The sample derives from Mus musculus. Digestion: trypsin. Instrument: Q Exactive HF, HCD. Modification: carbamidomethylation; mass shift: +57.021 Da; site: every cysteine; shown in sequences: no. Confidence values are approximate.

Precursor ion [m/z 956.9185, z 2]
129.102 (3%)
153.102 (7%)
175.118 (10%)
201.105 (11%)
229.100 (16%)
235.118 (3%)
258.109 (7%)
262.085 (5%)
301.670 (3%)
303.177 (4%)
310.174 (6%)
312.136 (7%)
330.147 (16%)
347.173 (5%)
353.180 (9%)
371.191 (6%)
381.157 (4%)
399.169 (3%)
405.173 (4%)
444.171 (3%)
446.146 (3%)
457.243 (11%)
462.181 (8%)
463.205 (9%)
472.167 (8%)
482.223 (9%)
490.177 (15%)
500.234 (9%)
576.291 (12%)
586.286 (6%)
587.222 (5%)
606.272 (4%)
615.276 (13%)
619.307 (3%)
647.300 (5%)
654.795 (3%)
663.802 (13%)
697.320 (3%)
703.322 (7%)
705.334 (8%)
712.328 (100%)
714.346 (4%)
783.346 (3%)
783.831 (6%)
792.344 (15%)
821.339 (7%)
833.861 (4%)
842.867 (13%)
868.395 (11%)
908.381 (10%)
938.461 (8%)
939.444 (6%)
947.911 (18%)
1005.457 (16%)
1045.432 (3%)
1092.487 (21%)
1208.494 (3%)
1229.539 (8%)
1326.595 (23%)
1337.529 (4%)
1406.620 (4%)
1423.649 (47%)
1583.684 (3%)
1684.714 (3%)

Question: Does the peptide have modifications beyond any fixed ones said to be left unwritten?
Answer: No reportable modification.

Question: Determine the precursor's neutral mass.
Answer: 1911.822 Da [(m/z − 1.00728) × 2].

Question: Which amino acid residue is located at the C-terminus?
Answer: That is arginine (R).

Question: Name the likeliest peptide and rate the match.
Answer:
1) PMTCPPHSHYELCQR, near certain, 99%

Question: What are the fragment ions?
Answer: 712.328 (y11++), 1423.649 (y11), 1326.595 (y10), 1092.487 (y8), 947.911 (precursor-H2O++), 229.100 (b2), 330.147 (b3), 1005.457 (y7), 490.177 (b4), 792.344 (y12++), 615.276 (y9++), 842.867 (y13++), 663.802 (y10++), 576.291 (y4), 868.395 (y6), 201.105 (a2), 908.381 (b8), 175.118 (y1), 463.205 (y3), 462.181 (a4), 472.167 (b4-H2O), 1229.539 (y9), 705.334 (y5), 703.322 (y11-H2O++), 821.339 (b7), 312.136 (b3-H2O), 783.831 (y12-NH3++), 262.085 (int. TC), 833.861 (y13-H2O++), 606.272 (y9-H2O++), 1337.529 (b11), 1406.620 (y11-NH3), 303.177 (y2), 1045.432 (b9), 1583.684 (y12), 1208.494 (b10), 1684.714 (y13), 235.118 (int. PH), 654.795 (y10-H2O++)

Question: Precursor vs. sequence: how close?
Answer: The m/z should be 956.9162 in theory, so the error is +2.4 ppm.